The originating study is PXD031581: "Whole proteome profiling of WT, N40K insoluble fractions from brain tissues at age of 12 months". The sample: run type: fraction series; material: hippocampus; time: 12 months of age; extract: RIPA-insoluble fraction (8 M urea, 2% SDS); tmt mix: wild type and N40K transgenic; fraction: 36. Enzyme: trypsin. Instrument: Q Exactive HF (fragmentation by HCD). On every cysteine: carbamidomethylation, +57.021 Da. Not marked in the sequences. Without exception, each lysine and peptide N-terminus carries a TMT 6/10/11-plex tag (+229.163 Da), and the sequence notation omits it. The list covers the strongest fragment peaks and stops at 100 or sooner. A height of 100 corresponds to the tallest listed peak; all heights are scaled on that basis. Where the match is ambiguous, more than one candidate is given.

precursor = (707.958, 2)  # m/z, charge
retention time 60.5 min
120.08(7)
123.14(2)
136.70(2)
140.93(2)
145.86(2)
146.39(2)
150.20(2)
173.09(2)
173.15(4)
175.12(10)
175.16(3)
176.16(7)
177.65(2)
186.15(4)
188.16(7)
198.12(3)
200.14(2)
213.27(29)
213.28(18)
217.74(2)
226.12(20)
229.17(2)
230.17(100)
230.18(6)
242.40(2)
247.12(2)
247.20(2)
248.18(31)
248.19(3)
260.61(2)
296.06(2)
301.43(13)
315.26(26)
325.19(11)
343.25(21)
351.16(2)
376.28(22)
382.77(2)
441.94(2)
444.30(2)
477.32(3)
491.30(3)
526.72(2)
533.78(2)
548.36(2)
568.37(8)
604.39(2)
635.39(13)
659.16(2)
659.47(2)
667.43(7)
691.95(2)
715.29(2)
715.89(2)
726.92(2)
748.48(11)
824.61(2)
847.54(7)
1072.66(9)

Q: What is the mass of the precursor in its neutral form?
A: Neutral mass: 1413.901 Da; formula: (m/z − 1.00728) × 2.

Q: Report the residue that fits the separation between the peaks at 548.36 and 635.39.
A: The difference is 87.03, which corresponds to serine (S), residue mass 87.03.

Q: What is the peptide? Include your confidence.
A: LPQVLSATK
Probability correct: 99%

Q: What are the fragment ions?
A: 376.28 (y1+), 477.32 (y2+), 548.36 (y3+), 635.39 (y4+), 748.48 (y5+), 847.54 (y6+), 1072.66 (y8+), 343.25 (b1+), 568.37 (b3+), 667.43 (b4+), 315.26 (a1+), 325.19 (int PQV), 230.17 (whole tag)